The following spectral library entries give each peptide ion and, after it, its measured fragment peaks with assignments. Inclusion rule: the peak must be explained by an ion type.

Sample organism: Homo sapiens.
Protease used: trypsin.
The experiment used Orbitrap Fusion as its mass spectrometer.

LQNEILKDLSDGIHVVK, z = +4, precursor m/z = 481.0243
110.071 418 imm H
129.102 999 y1-H2O
130.086 282 y1-NH3
147.113 485 y1
225.124 193 b2-NH3
241.658 350 y4++
242.152 418 b2
246.181 356 y2
308.173 151 GIH internal
318.195 107 y6-NH3++
326.712 378 y6++
336.206 102 HVV internal
345.252 266 y3
354.144 85 QNE-H2O internal
357.178 168 NEI internal
357.216 135 LKD internal
372.153 113 QNE internal
384.228 121 y7++
418.739 103 y8-H2O++
427.743 197 y8++
467.228 131 b4-H2O
468.212 193 b4-NH3
485.240 157 b4
581.305 140 b5-NH3
595.395 81 y5
596.844 93 y11-H2O++
597.338 319 y11-NH3++
605.848 387 y11++
652.418 452 y6
662.390 315 y12++
718.925 213 y13++
719.432 216 y13++ M+1
767.444 443 y7
783.460 107 y14++
783.960 147 y14++ M+1
836.466 87 y8-H2O
840.480 86 y15++
854.480 786 y8
937.499 104 b8-NH3
967.555 169 y9
1082.592 349 y10
Conf.: very high

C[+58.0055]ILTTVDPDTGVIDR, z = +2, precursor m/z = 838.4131
175.119 104 y1
185.091 54 TT-H2O internal
197.129 41 LT-H2O internal
203.104 29 TT internal
215.139 50 LT internal
247.112 474 a2
275.107 489 b2
316.152 30 TVD internal
370.182 23 b3-H2O
388.192 120 b3
471.232 77 b4-H2O
489.242 58 b4
572.280 72 b5-H2O
660.373 229 y6
872.453 999 y8
987.482 422 y9
1086.550 206 y10
1187.598 200 y11
1288.648 167 y12
Conf.: very high

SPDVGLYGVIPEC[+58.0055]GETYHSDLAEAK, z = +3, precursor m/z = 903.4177
129.103 72 y1-H2O
136.076 87 imm Y
147.113 109 y1
157.097 163 a2
185.092 98 b2
213.088 143 PD internal
218.151 138 y2
221.093 55 YG internal
227.104 122 PE internal
270.181 81 VGL internal
282.110 102 b3-H2O
300.121 670 b3
312.158 99 PDV internal
320.162 213 YGV internal
329.183 74 y3-H2O
371.194 276 a4
391.200 73 GLYG internal
399.189 216 b4
433.245 61 VGLY internal
438.201 101 b5-H2O
456.214 138 b5
531.316 68 y5
541.304 207 a6
551.285 170 b6-H2O
569.296 223 b6
646.341 72 y6
704.362 76 a7
732.358 76 b7
733.377 183 y7
741.321 133 y13++
845.367 93 y15-H2O++
854.369 999 y15++
870.441 141 y8
888.443 100 b9
910.911 258 y16++
911.417 385 y16++ M+1
1001.538 108 b10
1033.503 90 y9
1070.479 144 y19++
1134.547 83 y10
1320.622 87 y12
1707.724 191 y15
Conf.: very high